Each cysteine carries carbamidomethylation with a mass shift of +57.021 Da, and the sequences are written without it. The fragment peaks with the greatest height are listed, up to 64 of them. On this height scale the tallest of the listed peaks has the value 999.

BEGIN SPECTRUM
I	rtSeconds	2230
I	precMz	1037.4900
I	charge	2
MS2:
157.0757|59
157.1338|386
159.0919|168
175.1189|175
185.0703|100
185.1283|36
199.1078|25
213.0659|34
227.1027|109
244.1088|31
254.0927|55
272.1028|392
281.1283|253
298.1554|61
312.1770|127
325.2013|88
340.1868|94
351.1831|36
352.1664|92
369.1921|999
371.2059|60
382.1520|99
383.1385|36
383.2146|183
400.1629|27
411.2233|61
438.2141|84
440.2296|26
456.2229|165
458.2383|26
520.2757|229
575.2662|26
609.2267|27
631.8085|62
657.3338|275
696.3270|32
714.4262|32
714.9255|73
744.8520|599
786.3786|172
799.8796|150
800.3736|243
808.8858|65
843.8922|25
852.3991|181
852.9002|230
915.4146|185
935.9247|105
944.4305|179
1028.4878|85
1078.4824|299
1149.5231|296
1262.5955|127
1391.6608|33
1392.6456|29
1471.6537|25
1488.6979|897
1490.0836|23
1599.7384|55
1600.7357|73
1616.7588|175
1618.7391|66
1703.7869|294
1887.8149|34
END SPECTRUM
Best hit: AIWSQPELAYEEHHAHR
Confidence: fairly high, 90%
Molecular formula: C93H132N28O27
Mass error: -7.8 ppm
Protein: Xaa-Arg dipeptidase (PM20D2, Q8IYS1)
Protein's organism: Homo sapiens
Observed mass: 2072.965 Da
Stretches of unproven order: A1-I2
Identified fragments:
157.1338 → a2
159.0919 → imm W
175.1189 → y1
185.1283 → b2
199.1078 → internal PE-CO
227.1027 → internal PE
312.1770 → y2
340.1868 → internal PEL
371.2059 → b3
383.2146 → y3
411.2233 → internal PELA
440.2296 → b4-H2O
458.2383 → b4
520.2757 → y4
575.2662 → y9++
631.8085 → y10++
657.3338 → y5
696.3270 → y11++
744.8520 → y12++
786.3786 → y6
799.8796 → y13-H2O++
800.3736 → y13-NH3++
808.8858 → y13++
843.8922 → y14-NH3++
852.3991 → y14++
852.9002 → y14++ 13C
915.4146 → y7
1028.4878 → parent-H2O++
1078.4824 → y8
1149.5231 → y9
1262.5955 → y10
1391.6608 → y11
1471.6537 → y12-NH3
1488.6979 → y12
1599.7384 → y13-NH3
1600.7357 → y13-NH3 13C
1616.7588 → y13
1703.7869 → y14

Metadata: Taxonomy: Homo sapiens. Digestion: trypsin. Ions fragmented via HCD.